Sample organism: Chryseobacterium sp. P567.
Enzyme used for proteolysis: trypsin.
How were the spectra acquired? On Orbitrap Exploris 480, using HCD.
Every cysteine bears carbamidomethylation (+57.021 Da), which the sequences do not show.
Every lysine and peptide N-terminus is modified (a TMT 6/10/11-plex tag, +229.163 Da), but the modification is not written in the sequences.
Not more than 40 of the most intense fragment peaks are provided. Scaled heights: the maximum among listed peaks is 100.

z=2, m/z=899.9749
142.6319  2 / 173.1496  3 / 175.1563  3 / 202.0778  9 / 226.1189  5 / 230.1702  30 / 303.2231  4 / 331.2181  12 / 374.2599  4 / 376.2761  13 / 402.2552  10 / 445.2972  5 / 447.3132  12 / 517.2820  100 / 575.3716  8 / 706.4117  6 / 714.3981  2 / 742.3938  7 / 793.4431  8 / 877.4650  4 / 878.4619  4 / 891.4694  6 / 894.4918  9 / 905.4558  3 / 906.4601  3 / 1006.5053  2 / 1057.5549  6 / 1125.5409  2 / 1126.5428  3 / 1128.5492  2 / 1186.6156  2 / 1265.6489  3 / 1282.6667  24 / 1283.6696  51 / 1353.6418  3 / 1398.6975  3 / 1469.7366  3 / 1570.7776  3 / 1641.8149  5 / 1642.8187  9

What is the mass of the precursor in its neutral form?
1797.935 Da, which is the difference m/z − 1.00728 multiplied by 2.

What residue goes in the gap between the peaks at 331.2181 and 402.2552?
The interval measures 71.0371 and matches alanine (A), residue mass 71.0371.

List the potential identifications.
  TADPQYTSMQAK [99%]

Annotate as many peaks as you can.
226.1189 (int. PQ) | 230.1702 (tag ion) | 303.2231 (a1) | 331.2181 (b1) | 374.2599 (a2) | 376.2761 (y1) | 402.2552 (b2) | 447.3132 (y2) | 517.2820 (b3) | 575.3716 (y3) | 706.4117 (y4) | 714.3981 (a5) | 742.3938 (b5) | 793.4431 (y5) | 877.4650 (y6-NH3) | 878.4619 (y6-NH3 iso1) | 891.4694 (precursor-NH3++) | 894.4918 (y6) | 905.4558 (b6) | 1006.5053 (b7) | 1057.5549 (y7) | 1265.6489 (y9-NH3) | 1282.6667 (y9)

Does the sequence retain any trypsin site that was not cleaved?
No.

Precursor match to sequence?
Theoretical m/z = 899.9741, thus error = +0.9 ppm.

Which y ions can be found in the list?
y1, y2, y3, y4, y5, y6, y7 and y9.

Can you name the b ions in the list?
b1, b2, b3, b5, b6 and b7.